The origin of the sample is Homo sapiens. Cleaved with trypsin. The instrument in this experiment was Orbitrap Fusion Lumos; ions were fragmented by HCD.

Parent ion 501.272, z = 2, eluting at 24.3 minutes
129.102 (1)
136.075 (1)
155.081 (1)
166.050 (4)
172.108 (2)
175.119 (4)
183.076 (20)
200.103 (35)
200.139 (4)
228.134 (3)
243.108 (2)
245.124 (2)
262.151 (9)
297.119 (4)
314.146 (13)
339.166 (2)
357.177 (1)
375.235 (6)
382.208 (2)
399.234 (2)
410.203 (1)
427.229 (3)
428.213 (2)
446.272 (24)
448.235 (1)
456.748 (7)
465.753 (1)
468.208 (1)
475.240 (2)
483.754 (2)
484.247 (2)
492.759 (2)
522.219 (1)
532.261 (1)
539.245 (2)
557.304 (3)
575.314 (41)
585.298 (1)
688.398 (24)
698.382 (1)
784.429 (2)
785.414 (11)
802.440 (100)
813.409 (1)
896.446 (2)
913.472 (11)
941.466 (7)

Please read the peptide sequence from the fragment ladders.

The uncharged mass of the precursor at m/z 501.272 (2+) is 1000.529 Da.

y ladder, starting at 19.018 for water plus a proton, read from the C-terminus:
y1 175.119: +156.101 = R
y2 262.151: +87.032 = S
y3 375.235: +113.084 = L/I
y4 446.272: +71.037 = A
y5 575.314: +129.042 = E
y6 688.398: +113.084 = L/I
y7 802.440: +114.042 = N
MH+ minus the last y ion: 199.10 = possibly A + Q (order not shown)

b ladder (N-terminus first), start = proton (1.007):
b2 200.103: +199.096 = possibly A + Q (order not shown)
b3 314.146: +114.043 = N
b4 427.229: +113.083 = L/I

Combined: [199.096 Da]NLEALSR. These steps give only the mass of each gap. Any L could be I.

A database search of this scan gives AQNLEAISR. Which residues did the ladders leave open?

199.096: AQ, 199.096 by calculation
The peptide's calculated mass is 1000.530 Da.

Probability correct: 0.99
What each peak is:
a2: 172.108
y1: 175.119
b2-NH3: 183.076
b2: 200.103
internal NL-CO: 200.139
internal NL: 228.134
internal QN: 243.108
y2-NH3: 245.124
y2: 262.151
b3-NH3: 297.119
b3: 314.146
internal NLE-H2O: 339.166
internal NLE: 357.177
y3: 375.235
a4: 399.234
b4-NH3: 410.203
b4: 427.229
internal NLEA: 428.213
y4: 446.272
y8-H2O++: 456.748
y8++: 465.753
prec-NH3++: 492.759
b5-NH3: 539.245
y5-H2O: 557.304
y5: 575.314
y6: 688.398
y7-H2O: 784.429
y7-NH3: 785.414
y7: 802.440
y8-NH3: 913.472